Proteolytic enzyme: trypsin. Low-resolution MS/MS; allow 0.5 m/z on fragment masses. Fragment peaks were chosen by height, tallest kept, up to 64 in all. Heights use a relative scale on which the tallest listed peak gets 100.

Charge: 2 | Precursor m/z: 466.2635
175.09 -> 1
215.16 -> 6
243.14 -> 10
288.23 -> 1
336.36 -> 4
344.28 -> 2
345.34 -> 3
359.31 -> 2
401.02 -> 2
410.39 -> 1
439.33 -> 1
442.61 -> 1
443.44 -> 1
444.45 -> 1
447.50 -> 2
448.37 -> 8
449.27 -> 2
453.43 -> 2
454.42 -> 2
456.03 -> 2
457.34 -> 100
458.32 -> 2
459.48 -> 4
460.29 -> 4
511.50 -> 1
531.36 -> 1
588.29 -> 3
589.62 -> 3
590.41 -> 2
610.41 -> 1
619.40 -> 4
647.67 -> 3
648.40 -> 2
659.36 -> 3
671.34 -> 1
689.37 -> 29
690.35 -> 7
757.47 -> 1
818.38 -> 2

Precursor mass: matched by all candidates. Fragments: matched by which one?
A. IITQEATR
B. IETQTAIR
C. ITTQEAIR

Candidate B.

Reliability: 99%
Fragment annotation: 215.16: a2; 243.14: b2; 288.23: y2; 345.34: y6++; 457.34: precursor-H2O++; 588.29: y5; 689.37: y6; 690.35: y6 isotope